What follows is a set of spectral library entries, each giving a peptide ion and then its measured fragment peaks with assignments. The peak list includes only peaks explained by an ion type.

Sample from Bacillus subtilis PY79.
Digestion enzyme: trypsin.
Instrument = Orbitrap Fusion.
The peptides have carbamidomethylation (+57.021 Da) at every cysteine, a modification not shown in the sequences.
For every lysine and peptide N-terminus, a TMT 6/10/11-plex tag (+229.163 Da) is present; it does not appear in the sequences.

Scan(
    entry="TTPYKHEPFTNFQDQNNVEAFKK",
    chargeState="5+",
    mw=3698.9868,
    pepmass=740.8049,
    data={110.0713: (7, "imm H"), 120.0808: (12, "imm F"), 217.1337: (5, "internal PF-CO"), 230.1705: (23, "whole tag"), 244.0933: (3, "internal QD"), 245.1289: (5, "internal PF"), 331.2184: (4, "b1"), 376.2766: (9, "y1"), 432.2665: (8, "b2"), 460.2203: (3, "internal PFTN"), 733.5363: (7, "y2"), 880.6056: (13, "y3"), 884.4850: (3, "internal PYKHE"), 951.6384: (22, "y4"), 1049.6407: (38, "b5"), 1062.6727: (4, "y5-H2O"), 1080.6835: (40, "y5"), 1158.7069: (19, "a6"), 1179.7532: (16, "y6"), 1186.7010: (45, "b6"), 1287.7495: (23, "a7"), 1293.7969: (13, "y7"), 1315.7345: (100, "b7"), 1407.8406: (15, "y8"), 1412.7968: (24, "b8"), 1518.8689: (10, "y9-NH3"), 1531.8689: (12, "a9"), 1559.8673: (6, "b9"), 1633.9008: (5, "y10-NH3"), 1642.9059: (16, "b10-H2O"), 1650.9288: (9, "y10"), 1660.9152: (3, "b10"), 1756.9374: (3, "b11-H2O"), 1757.9404: (7, "b11-NH3"), 1761.9575: (4, "y11-NH3"), 1774.9547: (19, "b11"), 1894.0304: (7, "a12"), 1922.0277: (7, "b12")}
)
ID confidence: 99%

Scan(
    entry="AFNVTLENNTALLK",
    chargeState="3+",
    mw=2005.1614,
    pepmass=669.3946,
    data={102.0552: (3, "imm E"), 120.0810: (8, "imm F"), 187.1445: (5, "internal TL-CO"), 198.0878: (4, "internal NT-H2O"), 215.1393: (5, "internal TL"), 216.0984: (5, "internal NT"), 229.0937: (5, "internal NN"), 230.1707: (41, "whole tag"), 243.1347: (3, "internal LE"), 273.2133: (3, "a1"), 301.2081: (13, "b1"), 376.2767: (92, "y1"), 448.2769: (20, "b2"), 489.3612: (100, "y2"), 534.3239: (6, "a3"), 562.3199: (89, "b3"), 602.4455: (67, "y3"), 633.3937: (25, "a4"), 661.3888: (74, "b4"), 673.4824: (52, "y4"), 734.4416: (5, "a5"), 744.4258: (93, "b5-H2O"), 762.4362: (98, "b5"), 774.5299: (17, "y5"), 847.5260: (6, "a6"), 857.5103: (33, "b6-H2O"), 871.5510: (4, "y6-NH3"), 875.5206: (40, "b6"), 888.5714: (6, "y6"), 976.5670: (5, "a7"), 1004.5624: (45, "b7"), 1118.6050: (15, "b8"), 1315.6774: (8, "b10-H2O"), 1333.6980: (4, "b10")}
)
ID confidence: 99%

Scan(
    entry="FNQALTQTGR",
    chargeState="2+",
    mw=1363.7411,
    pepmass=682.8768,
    data={101.0712: (2, "imm Q"), 112.0873: (2, "imm R-NH3"), 158.0929: (8, "y1-NH3"), 175.1194: (11, "y1"), 215.1146: (4, "y2-NH3"), 230.1709: (40, "whole tag"), 232.1410: (3, "y2"), 314.1469: (5, "internal NQA"), 316.1626: (4, "y3-NH3"), 333.1891: (3, "y3"), 349.2449: (10, "a1"), 377.2398: (10, "b1"), 461.2491: (2, "y4"), 463.2878: (3, "a2"), 491.2832: (10, "b2"), 562.2964: (6, "y5"), 591.3470: (10, "a3"), 619.3424: (27, "b3"), 662.3847: (7, "a4"), 673.3528: (2, "b4-NH3"), 674.3671: (6, "precursor-NH3^2"), 675.3810: (6, "y6"), 690.3796: (39, "b4"), 746.4171: (10, "y7"), 775.4688: (6, "a5"), 803.4637: (19, "b5"), 857.4489: (2, "y8-NH3"), 874.4764: (6, "y8"), 876.5166: (3, "a6"), 886.5001: (6, "b6-H2O"), 904.5113: (10, "b6"), 971.4930: (5, "y9-NH3"), 988.5200: (20, "y9"), 1014.5604: (2, "b7-H2O"), 1032.5712: (4, "b7"), 1364.7520: (100, "precursor")}
)
ID confidence: 99%

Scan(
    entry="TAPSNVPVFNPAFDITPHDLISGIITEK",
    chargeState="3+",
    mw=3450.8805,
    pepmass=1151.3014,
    data={110.0714: (10, "imm H"), 120.0809: (9, "imm F"), 169.0972: (8, "internal AP"), 169.1338: (10, "internal VP-CO"), 197.1287: (11, "internal VP"), 207.1247: (5, "internal PH-CO"), 212.1033: (5, "internal NP"), 230.1705: (39, "whole tag"), 235.1196: (14, "internal PH"), 253.0936: (9, "internal HD"), 299.1355: (5, "internal PSN"), 331.2186: (17, "b1"), 344.1974: (6, "internal PVF"), 350.1467: (20, "internal PHD"), 374.2610: (7, "a2"), 376.2767: (33, "y1"), 402.2558: (31, "b2"), 431.1940: (25, "internal PAFD"), 458.2410: (17, "internal PVFN"), 463.2309: (14, "internal PHDL"), 505.3198: (11, "y2"), 576.3157: (7, "internal PHDLI"), 586.3430: (8, "b4"), 606.3689: (39, "y3"), 672.3919: (11, "a5"), 700.3851: (79, "b5"), 719.4514: (27, "y4"), 771.4594: (31, "a6"), 799.4537: (100, "b6"), 889.5591: (26, "y6"), 967.5822: (8, "a8"), 976.5908: (62, "y7"), 995.5745: (28, "b8"), 1089.6715: (17, "y8"), 1142.6477: (22, "b9"), 1202.7579: (11, "y9"), 1256.6851: (38, "b10"), 1317.7825: (11, "y10"), 1454.8397: (6, "y11"), 1551.8962: (8, "y12")}
)
ID confidence: 99%

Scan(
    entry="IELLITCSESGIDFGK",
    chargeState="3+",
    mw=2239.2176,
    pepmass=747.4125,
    data={102.0550: (7, "imm E"), 120.0808: (37, "imm F"), 230.1705: (100, "whole tag"), 343.2549: (8, "b1"), 376.2767: (73, "y1"), 433.2983: (33, "y2"), 472.2981: (13, "b2"), 580.3675: (27, "y3"), 585.3829: (28, "b3"), 695.3945: (35, "y4"), 698.4673: (72, "b4"), 811.5515: (39, "b5"), 865.5001: (13, "y6"), 894.5891: (9, "b6-H2O"), 912.5993: (25, "b6"), 952.5346: (6, "y7")}
)
ID confidence: 99%